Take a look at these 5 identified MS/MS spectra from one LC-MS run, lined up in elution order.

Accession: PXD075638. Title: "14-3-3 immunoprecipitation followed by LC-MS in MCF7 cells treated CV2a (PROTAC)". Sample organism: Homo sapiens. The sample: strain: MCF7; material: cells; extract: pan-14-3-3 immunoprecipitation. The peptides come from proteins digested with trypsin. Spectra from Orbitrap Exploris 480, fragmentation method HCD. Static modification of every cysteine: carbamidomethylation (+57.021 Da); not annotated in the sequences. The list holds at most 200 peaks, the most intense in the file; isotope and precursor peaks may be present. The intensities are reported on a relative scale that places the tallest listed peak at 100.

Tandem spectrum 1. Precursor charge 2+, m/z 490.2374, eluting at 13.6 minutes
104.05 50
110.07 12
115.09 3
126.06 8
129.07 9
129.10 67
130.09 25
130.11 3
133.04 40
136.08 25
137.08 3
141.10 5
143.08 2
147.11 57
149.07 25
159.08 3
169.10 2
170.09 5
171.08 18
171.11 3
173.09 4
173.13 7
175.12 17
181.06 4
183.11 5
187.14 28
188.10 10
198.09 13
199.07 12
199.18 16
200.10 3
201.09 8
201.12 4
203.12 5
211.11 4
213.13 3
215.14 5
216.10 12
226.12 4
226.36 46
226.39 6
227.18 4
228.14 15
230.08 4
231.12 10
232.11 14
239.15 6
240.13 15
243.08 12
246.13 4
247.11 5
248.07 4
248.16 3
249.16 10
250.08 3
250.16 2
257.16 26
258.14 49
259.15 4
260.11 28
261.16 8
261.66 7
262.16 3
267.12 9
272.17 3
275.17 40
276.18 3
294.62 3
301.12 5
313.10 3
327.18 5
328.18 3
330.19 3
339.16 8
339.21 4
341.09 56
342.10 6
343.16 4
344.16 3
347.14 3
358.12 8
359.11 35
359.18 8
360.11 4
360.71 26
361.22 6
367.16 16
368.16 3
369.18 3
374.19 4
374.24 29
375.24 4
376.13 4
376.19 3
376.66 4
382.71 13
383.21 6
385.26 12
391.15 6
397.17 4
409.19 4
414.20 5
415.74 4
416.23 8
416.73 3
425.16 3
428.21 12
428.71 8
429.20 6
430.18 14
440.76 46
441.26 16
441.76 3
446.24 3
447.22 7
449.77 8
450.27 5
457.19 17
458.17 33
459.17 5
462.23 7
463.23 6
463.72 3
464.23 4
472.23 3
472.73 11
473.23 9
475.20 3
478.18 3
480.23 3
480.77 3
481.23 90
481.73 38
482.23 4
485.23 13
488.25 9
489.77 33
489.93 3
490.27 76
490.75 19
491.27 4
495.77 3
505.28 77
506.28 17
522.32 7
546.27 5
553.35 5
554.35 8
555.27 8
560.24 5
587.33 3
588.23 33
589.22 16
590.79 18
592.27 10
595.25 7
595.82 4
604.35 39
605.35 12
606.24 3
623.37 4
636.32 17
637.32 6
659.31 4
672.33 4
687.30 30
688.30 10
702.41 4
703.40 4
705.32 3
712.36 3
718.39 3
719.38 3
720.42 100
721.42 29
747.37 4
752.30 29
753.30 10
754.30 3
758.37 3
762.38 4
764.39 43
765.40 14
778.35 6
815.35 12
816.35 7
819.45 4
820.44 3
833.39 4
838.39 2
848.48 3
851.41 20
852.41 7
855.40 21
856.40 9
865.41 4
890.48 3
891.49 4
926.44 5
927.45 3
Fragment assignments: 481.23 prec-H2O(2+); 505.28 y4; 129.10 y1-H2O; 147.11 y1; 104.05 immonium M; 258.14 y2-NH3; 133.04 immonium C(cam); 275.17 y2; 604.35 y5; 481.73 prec-H2O(2+)+i; 359.11 b3-NH3; 458.17 b4-NH3; 588.23 b5-H2O; 687.30 b6-H2O; 374.24 y3; 260.11 CV internal; 257.16 y2-H2O; 130.09 y1-NH3; 851.41 y7; 506.28 y4+i; 457.19 b4-H2O; 228.14 VQ internal; 232.11 CV-CO internal; 198.09 b2-H2O; 815.35 b7-H2O; 199.07 b2-NH3; 605.35 y5+i; 216.10 b2; 688.30 b6-H2O+i; 188.10 a2; 231.12 VM internal; 488.25 y4-NH3; 358.12 b3-H2O; 359.18 MVQ internal; 852.41 y7+i; 816.35 b7-H2O+i; 391.15 CVM internal; 459.17 b4-NH3+i; 203.12 VM-CO internal; 248.07 SC internal; 482.23 prec-H2O(2+)+2i; 375.24 y3+i; 376.13 b3; 360.11 b3-NH3+i; 259.15 y2-NH3+i; 587.33 y5-NH3; 130.11 y1-H2O+i; 347.14 SCV internal; 606.24 b5; 276.18 y2+i; 475.20 b4
Putative IDs:
#1 QSCVMVQK | high, 99%
Theoretical neutral mass: 978.4627 Da | Matched intensity: 43% | Protein: Unconventional myosin-Vc (MYO5C, Q9NQX4) | Location: 758-765

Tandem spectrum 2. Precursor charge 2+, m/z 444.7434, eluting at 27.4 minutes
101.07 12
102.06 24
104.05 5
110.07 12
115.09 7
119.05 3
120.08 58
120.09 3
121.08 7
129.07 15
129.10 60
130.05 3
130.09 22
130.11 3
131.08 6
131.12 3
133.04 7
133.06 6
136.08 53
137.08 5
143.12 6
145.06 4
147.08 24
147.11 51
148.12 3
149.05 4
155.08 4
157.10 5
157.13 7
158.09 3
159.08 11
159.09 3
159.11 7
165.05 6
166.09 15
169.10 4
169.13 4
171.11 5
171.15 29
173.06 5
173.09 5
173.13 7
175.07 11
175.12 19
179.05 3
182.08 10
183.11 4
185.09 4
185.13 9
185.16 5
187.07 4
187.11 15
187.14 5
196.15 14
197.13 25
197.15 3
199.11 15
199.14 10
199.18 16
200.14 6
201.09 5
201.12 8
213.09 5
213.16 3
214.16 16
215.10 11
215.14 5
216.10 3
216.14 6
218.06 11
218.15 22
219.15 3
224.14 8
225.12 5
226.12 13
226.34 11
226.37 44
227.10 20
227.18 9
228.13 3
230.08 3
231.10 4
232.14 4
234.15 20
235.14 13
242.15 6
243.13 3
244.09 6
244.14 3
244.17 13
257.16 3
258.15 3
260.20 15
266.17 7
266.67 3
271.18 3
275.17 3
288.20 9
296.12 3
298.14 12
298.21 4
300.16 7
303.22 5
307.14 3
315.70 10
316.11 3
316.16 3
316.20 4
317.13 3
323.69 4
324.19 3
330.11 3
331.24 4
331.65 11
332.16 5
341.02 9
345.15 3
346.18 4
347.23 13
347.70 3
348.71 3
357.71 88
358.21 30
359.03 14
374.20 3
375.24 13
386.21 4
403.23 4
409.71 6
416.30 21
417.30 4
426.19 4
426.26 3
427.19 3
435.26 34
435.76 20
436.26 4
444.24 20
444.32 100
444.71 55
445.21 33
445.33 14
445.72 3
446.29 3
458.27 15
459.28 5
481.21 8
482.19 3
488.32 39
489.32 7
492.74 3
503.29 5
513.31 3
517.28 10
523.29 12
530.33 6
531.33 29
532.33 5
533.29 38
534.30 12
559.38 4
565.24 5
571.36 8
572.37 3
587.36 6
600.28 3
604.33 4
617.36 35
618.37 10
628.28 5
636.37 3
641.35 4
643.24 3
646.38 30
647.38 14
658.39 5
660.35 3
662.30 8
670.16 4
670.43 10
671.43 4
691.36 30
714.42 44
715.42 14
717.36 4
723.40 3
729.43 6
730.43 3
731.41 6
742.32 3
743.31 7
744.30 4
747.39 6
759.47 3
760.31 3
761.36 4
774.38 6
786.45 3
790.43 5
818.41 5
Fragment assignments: 357.71 y6(2+); 714.42 y6; 488.32 y4; 617.36 y5; 358.21 y6(2+)+i; 147.08 a2; 102.06 immonium E; 175.12 y1; 715.42 y6+i; 375.24 y3; 175.07 b2; 618.37 y5+i; 288.20 y2; 489.32 y4+i; 158.09 y1-NH3; 271.18 y2-NH3
Putative IDs:
#1 SSPEISLR | high, 99%
Theoretical neutral mass: 887.4712 Da | Matched intensity: 17% | Protein: Bridge-like lipid transfer protein family member 3B (BLTP3B, A0JNW5) | Location: 1251-1258

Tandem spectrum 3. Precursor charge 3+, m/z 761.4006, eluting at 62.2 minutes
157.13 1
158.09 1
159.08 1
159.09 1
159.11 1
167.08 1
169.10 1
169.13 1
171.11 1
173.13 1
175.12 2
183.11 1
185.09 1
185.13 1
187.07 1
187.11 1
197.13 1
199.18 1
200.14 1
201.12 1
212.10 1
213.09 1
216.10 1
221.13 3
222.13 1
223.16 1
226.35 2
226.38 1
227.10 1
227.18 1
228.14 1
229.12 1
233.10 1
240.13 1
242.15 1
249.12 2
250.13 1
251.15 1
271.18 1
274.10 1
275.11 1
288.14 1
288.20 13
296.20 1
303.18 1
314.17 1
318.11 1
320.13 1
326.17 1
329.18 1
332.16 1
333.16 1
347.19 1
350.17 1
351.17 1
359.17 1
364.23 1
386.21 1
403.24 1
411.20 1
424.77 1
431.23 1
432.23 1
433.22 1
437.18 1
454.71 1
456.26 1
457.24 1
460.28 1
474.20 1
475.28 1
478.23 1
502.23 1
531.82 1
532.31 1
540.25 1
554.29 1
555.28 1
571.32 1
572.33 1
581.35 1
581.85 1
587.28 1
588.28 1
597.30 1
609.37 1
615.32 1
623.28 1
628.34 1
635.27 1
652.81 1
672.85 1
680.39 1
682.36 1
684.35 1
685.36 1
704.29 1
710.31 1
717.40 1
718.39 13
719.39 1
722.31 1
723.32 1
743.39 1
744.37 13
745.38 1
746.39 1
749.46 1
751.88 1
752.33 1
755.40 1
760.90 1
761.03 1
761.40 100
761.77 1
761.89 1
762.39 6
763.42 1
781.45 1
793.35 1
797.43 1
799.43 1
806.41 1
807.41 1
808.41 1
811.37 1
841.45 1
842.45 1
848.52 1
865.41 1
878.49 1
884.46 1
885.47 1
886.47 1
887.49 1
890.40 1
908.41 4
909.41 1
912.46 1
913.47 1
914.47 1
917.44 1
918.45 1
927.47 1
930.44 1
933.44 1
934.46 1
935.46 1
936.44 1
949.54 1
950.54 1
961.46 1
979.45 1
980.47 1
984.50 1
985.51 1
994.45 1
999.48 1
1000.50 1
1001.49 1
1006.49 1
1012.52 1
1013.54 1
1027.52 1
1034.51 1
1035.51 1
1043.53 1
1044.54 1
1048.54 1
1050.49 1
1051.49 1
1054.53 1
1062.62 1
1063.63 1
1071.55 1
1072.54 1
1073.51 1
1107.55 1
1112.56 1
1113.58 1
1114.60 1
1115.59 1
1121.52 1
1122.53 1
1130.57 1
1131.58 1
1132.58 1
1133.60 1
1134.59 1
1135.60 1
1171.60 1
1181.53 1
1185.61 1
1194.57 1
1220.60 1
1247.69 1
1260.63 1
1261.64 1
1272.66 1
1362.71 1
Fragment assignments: 908.41 y9; 185.13 b2; 909.41 y9+i; 1062.62 b11; 979.45 y10; 454.71 y9(2+); 949.54 b10; 1050.49 y11; 187.11 y2; 1121.52 y12; 623.28 y6; 157.13 a2; 314.17 b3; 890.40 y9-H2O; 781.45 b8; 710.31 y7; 1051.49 y11+i; 169.10 y2-H2O; 1063.63 b11+i; 1220.60 y13; 1122.53 y12+i; 950.54 b10+i; 793.35 y8-H2O; 609.37 b6; 411.20 y4
Putative IDs:
#1 LAEPVVATPALVAAAPTSPDHSPA | fairly high, 90%
Theoretical neutral mass: 2281.1954 Da | Matched intensity: 8% | Protein: Voltage-dependent calcium channel beta subunit-associated regulatory protein (CBARP, Q8N350) | Location: 682-705

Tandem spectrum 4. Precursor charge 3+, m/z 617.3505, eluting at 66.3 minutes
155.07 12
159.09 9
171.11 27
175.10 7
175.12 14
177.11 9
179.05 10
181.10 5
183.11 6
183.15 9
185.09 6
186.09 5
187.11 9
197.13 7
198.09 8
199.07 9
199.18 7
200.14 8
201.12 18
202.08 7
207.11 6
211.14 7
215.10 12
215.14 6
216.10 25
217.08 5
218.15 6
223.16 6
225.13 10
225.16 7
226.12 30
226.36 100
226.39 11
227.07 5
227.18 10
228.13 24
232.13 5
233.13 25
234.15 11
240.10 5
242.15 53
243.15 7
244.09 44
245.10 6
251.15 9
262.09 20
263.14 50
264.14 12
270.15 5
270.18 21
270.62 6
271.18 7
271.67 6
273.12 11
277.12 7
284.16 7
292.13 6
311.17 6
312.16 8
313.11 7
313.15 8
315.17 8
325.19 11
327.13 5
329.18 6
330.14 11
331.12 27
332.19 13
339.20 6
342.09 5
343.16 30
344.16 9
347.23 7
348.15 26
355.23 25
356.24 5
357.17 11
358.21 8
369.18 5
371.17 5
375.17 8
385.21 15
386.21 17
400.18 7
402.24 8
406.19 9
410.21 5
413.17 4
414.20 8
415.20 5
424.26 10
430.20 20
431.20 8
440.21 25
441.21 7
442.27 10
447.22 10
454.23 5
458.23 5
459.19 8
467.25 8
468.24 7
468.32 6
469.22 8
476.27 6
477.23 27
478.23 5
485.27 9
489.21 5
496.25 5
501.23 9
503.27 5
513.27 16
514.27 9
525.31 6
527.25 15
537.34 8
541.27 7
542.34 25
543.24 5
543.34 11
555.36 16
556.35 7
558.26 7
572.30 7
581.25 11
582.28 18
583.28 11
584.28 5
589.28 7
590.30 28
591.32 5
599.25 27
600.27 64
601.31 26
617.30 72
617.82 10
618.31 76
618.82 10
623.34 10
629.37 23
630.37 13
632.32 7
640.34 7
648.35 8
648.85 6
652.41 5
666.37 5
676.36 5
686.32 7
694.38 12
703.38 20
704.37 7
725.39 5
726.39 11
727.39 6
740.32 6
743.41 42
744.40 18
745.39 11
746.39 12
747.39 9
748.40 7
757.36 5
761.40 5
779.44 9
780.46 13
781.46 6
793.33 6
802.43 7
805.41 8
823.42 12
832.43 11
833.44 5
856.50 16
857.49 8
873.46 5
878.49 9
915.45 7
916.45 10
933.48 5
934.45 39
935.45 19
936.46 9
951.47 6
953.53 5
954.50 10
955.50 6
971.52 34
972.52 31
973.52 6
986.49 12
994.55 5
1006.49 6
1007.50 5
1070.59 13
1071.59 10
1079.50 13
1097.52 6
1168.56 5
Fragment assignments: 242.15 b2; 743.41 y7; 971.52 y9; 972.52 y9+i; 355.23 b3; 629.37 y6; 201.12 y2-NH3; 744.40 y7+i; 856.50 y8; 555.36 b5; 780.46 b7; 630.37 y6+i; 332.19 y3; 1070.59 y10; 726.39 y7-NH3; 954.50 y9-NH3; 225.13 b2-NH3; 1071.59 y10+i; 857.49 y8+i; 315.17 y3-NH3; 200.14 y2-H2O; 537.34 b5-H2O; 648.35 y12(2+); 243.15 b2+i; 218.15 y2; 727.39 y7-NH3+i; 648.85 y12(2+)+i; 525.31 y5-NH3; 973.52 y9+2i; 468.32 b4; 781.46 b7+i; 271.67 y5(2+); 955.50 y9-NH3+i; 591.32 y11-NH3(2+); 356.24 b3+i; 994.55 b9; 652.41 b6; 725.39 y7-H2O
Putative IDs:
#1 LQLLSPQVDINSPINAK | high, 98%
Theoretical neutral mass: 1849.0309 Da | Matched intensity: 20% | Protein: Protein furry homolog-like (FRYL, O94915) | Location: 833-849

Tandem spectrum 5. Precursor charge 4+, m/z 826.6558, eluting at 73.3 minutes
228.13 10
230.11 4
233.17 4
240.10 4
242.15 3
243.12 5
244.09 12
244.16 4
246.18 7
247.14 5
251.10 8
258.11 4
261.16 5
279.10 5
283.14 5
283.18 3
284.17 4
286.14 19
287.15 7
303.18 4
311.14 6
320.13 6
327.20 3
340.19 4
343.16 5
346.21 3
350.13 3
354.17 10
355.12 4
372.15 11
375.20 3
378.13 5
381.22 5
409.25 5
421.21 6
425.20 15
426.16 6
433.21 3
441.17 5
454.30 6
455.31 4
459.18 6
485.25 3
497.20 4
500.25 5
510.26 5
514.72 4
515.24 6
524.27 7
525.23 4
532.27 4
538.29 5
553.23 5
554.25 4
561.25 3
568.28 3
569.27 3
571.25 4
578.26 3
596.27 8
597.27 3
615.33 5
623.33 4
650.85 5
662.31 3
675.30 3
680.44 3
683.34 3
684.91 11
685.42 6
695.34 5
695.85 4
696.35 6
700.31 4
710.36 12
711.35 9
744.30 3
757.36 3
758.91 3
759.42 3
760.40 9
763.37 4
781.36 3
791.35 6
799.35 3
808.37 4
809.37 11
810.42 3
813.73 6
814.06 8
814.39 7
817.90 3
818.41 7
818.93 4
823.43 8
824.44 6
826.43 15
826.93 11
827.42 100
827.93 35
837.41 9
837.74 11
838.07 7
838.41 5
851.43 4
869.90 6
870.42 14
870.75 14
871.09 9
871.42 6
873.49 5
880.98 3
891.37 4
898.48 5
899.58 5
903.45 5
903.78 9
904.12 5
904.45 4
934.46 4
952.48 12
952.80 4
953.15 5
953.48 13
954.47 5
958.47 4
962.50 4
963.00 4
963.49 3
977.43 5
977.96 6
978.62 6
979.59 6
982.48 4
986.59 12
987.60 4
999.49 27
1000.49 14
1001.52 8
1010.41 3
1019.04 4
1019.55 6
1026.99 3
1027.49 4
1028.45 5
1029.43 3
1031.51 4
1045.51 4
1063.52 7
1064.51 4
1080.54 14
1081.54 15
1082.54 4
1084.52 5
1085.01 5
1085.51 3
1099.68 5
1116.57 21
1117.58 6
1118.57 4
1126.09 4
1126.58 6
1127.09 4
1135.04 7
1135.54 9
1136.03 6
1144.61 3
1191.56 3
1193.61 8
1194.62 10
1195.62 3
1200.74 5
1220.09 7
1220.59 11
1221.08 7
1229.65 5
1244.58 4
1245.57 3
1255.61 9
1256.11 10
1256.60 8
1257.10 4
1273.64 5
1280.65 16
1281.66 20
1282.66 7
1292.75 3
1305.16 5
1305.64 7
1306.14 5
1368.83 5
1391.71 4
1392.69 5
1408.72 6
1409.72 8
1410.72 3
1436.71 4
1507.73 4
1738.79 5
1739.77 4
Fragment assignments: 286.14 b3; 1280.65 b23(2+); 870.75 y23(3+)+i; 870.42 y23(3+); 952.48 y25(3+); 837.74 y22(3+)+i; 1220.59 y21(2+)+i; 1256.11 y22(2+)+i; 228.13 VAG internal; 1135.54 y19(2+)+i; 837.41 y22(3+); 903.78 y24(3+)+i; 711.35 PLEEEI internal; 1255.61 y22(2+); 871.09 y23(3+)+2i; 1256.60 y22(2+)+2i; 814.06 y21(3+)+i; 596.27 b5; 823.43 b16-NH3(2+); 1221.08 y21(2+)+2i; 1220.09 y21(2+); 838.07 y22(3+)+2i; 1135.04 y19(2+); 814.39 y21(3+)+2i; 1136.03 y19(2+)+2i; 869.90 y14(2+); 871.42 y23(3+)+3i; 813.73 y21(3+); 515.24 y4; 838.41 y22(3+)+3i; 904.12 y24(3+)+2i; 695.34 b6; 1028.45 y8; 903.45 y24(3+); 1738.79 y14; 1084.52 y18(2+); 1305.16 y23(2+); 891.37 y7; 340.19 PLE internal; 1027.49 y17(2+)+i; 700.31 y11(2+); 1257.10 y22(2+)+3i; 514.72 y8(2+); 904.45 y24(3+)+3i; 284.17 y2; 568.28 a5; 1010.41 y8-H2O; 242.15 AGL internal; 1191.56 y20(2+); 744.30 y6; 578.26 b5-H2O; 327.20 VVAG internal; 597.27 b5+i; 1026.99 y17(2+); 346.21 FVV internal
Putative IDs:
#1 VADYFVVAGLTDVSKPLEEEIHFNDACHK | fairly high, 90%
Theoretical neutral mass: 3302.5918 Da | Matched intensity: 28% | Protein: C-myc promoter-binding protein (DENND4A, Q7Z401) | Location: 9-37
Probably mixed in: NEQSLQEIWDYVK [z=2] - 244.09 b2; 246.18 y2; 372.15 b3; 409.25 y3; 459.18 b4; 524.27 y4; 710.36 y5; 1080.54 y8; 1408.72 y11